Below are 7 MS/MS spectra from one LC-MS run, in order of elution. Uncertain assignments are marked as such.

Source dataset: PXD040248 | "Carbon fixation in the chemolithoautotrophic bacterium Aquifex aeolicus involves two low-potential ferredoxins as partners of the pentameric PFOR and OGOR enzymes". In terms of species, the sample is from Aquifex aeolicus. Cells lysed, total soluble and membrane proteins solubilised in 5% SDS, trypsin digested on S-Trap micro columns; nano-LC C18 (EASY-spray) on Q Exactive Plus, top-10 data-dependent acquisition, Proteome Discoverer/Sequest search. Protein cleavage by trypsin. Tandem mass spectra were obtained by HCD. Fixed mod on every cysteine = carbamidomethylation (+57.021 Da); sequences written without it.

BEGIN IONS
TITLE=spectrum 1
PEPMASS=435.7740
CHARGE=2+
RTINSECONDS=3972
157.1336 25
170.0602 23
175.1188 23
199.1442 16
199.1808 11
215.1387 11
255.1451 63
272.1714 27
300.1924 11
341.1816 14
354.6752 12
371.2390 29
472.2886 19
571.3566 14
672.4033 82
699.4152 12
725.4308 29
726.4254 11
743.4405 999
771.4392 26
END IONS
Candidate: STVVVIPR 0.40
Precursor neutral mass: 869.533 Da
Annotation: {"175.1188": "y_1", "255.1451": "y_2-NH3", "272.1714": "y_2"}

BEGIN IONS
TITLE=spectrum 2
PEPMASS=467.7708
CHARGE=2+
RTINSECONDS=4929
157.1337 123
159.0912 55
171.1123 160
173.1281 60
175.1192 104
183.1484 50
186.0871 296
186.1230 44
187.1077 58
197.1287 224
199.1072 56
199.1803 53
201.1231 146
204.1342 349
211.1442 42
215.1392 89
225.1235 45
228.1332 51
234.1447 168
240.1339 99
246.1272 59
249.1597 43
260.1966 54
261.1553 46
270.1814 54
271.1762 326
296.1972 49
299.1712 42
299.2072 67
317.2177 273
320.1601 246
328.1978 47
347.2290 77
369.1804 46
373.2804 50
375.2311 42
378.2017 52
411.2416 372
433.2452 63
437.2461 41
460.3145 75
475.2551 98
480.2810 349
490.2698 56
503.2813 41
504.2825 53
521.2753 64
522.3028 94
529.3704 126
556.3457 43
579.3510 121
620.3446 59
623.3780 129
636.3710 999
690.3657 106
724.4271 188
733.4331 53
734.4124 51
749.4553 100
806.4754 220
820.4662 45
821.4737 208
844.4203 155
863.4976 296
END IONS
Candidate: AGGLGVYLGK 0.99
Modified residues: none
Elemental formula: C43H71N11O12
Monoisotopic mass: 933.5284 Da
Mass error: -1.4 ppm
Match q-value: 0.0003
Source protein: Ribonucleoside-diphosphate reductase subunit alpha (nrdA, O66503)
Precursor neutral mass: 933.527 Da
Annotation: {"186.0871": "b_3", "186.1230": "y_2-H2O", "187.1077": "y_2-NH3", "204.1342": "y_2", "228.1332": "int GGL", "270.1814": "int LGV", "271.1762": "a_4", "299.1712": "b_4", "299.2072": "y_3-H2O", "317.2177": "y_3", "320.1601": "int GVY", "375.2311": "y_7(2+)", "433.2452": "int LGVY", "437.2461": "b_6-H2O", "480.2810": "y_4", "579.3510": "y_5", "636.3710": "y_6", "749.4553": "y_7", "806.4754": "y_8", "863.4976": "y_9"}

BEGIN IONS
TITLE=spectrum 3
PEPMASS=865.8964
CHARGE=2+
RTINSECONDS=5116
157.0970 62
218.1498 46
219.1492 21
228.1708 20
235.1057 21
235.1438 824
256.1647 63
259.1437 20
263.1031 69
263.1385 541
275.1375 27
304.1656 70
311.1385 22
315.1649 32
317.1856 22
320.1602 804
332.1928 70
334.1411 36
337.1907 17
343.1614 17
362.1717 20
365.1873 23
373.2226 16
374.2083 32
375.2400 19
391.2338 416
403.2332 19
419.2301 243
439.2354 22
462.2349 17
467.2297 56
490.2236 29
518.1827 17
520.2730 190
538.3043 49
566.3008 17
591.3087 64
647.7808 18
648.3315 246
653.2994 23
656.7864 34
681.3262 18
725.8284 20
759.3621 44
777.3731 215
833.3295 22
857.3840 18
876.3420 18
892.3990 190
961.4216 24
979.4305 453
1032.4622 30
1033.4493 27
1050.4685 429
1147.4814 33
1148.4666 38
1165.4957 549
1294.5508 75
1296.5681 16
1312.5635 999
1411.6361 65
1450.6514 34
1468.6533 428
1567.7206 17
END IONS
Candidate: YVGVFDASDEGATSNAK 0.99
Modified residues: none
Elemental formula: C74H111N19O29
Monoisotopic mass: 1729.7795 Da
Mass error: -0.7 ppm
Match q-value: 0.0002
Source protein: Porin (aq_1862, O67714)
Precursor neutral mass: 1729.778 Da
Annotation: {"157.0970": "int VG", "218.1498": "y_2", "235.1057": "int FD-CO", "235.1438": "a_2", "256.1647": "int VGV", "263.1031": "int FD", "263.1385": "b_2", "304.1656": "int GVF", "315.1649": "y_3-NH3", "320.1602": "b_3", "332.1928": "y_3", "334.1411": "int FDA", "362.1717": "int VFD", "391.2338": "a_4", "403.2332": "int VGVF", "419.2301": "b_4", "490.2236": "y_10(2+)", "520.2730": "y_5", "538.3043": "a_5", "566.3008": "b_5", "591.3087": "y_6", "647.7808": "y_13-H2O(2+)", "648.3315": "y_7", "656.7864": "y_13(2+)", "681.3262": "b_6", "725.8284": "y_15-H2O(2+)", "759.3621": "y_8-H2O", "777.3731": "y_8", "857.3840": "precursor-NH3(2+)", "892.3990": "y_9", "961.4216": "y_10-H2O", "979.4305": "y_10", "1032.4622": "y_11-H2O", "1033.4493": "y_11-NH3", "1050.4685": "y_11", "1147.4814": "y_12-H2O", "1148.4666": "y_12-NH3", "1165.4957": "y_12", "1294.5508": "b_13-H2O", "1312.5635": "b_13", "1411.6361": "y_14", "1450.6514": "y_15-H2O", "1468.6533": "y_15", "1567.7206": "y_16"}

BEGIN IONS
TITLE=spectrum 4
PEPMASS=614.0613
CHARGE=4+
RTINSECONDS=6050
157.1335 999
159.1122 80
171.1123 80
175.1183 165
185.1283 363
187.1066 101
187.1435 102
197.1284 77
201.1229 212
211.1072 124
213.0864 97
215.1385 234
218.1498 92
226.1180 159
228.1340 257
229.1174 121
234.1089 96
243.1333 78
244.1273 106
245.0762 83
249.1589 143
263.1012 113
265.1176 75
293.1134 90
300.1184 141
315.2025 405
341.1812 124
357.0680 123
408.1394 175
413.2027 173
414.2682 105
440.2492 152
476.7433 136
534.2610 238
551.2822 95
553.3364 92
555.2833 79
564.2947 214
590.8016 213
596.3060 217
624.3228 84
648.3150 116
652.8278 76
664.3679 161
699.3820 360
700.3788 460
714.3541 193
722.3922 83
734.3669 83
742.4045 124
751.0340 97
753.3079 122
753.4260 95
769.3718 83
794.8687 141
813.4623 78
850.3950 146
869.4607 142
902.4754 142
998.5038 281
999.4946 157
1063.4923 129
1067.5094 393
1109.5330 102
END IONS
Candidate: AIEPDKVIYEDLN[Deamidated]GNTHEVPAK 0.85
Modified residues: deamidation on N13
Elemental formula: C108H169N27O38
Monoisotopic mass: 2452.2122 Da
Mass error: +1.6 ppm
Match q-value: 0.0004
Source protein: Sulfide-quinone reductase (sqr, O67931)
Precursor neutral mass: 2452.216 Da
Annotation: {"157.1335": "a_2", "185.1283": "b_2", "201.1229": "y_2-NH3", "218.1498": "y_2", "315.2025": "y_3", "341.1812": "int PDK", "408.1394": "int YED", "414.2682": "y_4", "440.2492": "int PDKV", "476.7433": "y_9(2+)", "534.2610": "y_10(2+)", "553.3364": "int PDKVI", "590.8016": "y_11(2+)", "648.3150": "y_12(2+)", "1067.5094": "y_10", "1109.5330": "b_20-H2O(2+)"}

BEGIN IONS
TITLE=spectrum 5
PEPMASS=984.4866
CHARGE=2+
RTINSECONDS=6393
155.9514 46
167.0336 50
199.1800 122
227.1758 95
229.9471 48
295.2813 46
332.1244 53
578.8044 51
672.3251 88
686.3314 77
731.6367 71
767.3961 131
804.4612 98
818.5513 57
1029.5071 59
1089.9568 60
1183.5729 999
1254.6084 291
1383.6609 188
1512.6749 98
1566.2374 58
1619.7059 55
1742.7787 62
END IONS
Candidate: LLAGTEEAPGETIYYQGR 0.90
Modified residues: none
Elemental formula: C87H134N22O30
Monoisotopic mass: 1966.9636 Da
Mass error: -2.5 ppm
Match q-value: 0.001
Source protein: Inosine-5'-monophosphate dehydrogenase (guaB, O67820)
Precursor neutral mass: 1966.959 Da
Annotation: {"199.1800": "a_2", "227.1758": "b_2", "686.3314": "y_5", "767.3961": "b_8-H2O", "1029.5071": "y_8", "1183.5729": "y_10", "1254.6084": "y_11", "1383.6609": "y_12", "1512.6749": "y_13"}

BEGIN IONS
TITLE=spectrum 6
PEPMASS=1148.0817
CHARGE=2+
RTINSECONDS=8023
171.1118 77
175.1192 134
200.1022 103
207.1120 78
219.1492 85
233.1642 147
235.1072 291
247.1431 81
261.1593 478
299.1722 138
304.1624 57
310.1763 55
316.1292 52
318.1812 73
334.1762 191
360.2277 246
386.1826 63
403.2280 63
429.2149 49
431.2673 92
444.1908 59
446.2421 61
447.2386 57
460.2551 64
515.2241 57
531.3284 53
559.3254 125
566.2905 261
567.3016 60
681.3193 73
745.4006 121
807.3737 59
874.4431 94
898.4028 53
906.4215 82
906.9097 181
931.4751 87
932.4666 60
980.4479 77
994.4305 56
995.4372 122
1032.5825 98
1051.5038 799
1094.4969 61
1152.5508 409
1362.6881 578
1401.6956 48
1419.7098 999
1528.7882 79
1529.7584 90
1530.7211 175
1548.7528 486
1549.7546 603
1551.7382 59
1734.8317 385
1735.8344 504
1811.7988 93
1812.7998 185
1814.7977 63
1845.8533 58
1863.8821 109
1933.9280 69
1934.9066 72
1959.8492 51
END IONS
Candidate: IFVAQWEGPITPTTADYVER as its M+2 isotope 0.99
Modified residues: none
Elemental formula: C106H157N25O32
Monoisotopic mass: 2292.1426 Da
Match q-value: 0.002
Source protein: Nodulation competitiveness protein NfeD (nfeD, O67682)
Precursor neutral mass: 2294.149 Da (M+2 peak)
Annotation: {"171.1118": "int VA", "175.1192": "y_1", "200.1022": "int AQ", "219.1492": "int FV-CO", "233.1642": "a_2", "247.1431": "int FV", "261.1593": "b_2", "299.1722": "int VAQ", "304.1624": "y_2", "316.1292": "int WE", "318.1812": "int FVA", "360.2277": "b_3", "386.1826": "int AQW", "403.2280": "y_3", "431.2673": "b_4", "444.1908": "int QWE", "446.2421": "int FVAQ", "515.2241": "int AQWE", "531.3284": "a_5", "559.3254": "b_5", "566.2905": "y_4", "681.3193": "y_5", "745.4006": "b_6", "874.4431": "b_7", "1051.5038": "y_9", "1152.5508": "y_10", "1362.6881": "y_12", "1401.6956": "y_13-H2O", "1419.7098": "y_13", "1548.7528": "y_14", "1549.7546": "y_14 M+1", "1734.8317": "y_15", "1735.8344": "y_15 M+1", "1845.8533": "y_16-NH3", "1933.9280": "y_17"}

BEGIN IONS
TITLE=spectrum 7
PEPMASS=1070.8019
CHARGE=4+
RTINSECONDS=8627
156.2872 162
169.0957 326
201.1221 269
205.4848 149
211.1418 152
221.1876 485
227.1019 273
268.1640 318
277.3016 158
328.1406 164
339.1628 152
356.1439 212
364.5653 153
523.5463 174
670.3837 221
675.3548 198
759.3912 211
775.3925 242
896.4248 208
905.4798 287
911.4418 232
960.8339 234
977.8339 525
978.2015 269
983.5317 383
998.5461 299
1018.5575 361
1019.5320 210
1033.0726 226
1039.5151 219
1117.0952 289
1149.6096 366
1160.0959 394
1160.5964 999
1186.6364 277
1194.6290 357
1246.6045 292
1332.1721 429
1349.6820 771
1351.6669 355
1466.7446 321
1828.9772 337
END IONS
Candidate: EQLGLGHAVLMAEPAVSQEPFFVALGDIIVENEEEELKK as its M+1 isotope 0.60
Precursor neutral mass: 4279.178 Da (M+1 peak)
Annotation: {"268.1640": "int PAV", "675.3548": "b_13(2+)", "759.3912": "b_15(2+)", "905.4798": "b_9", "1018.5575": "b_10", "1149.6096": "b_11", "1160.0959": "y_20(2+)", "1160.5964": "y_20(2+) M+1", "1246.6045": "y_10", "1332.1721": "y_23(2+)", "1349.6820": "b_13", "1828.9772": "y_16"}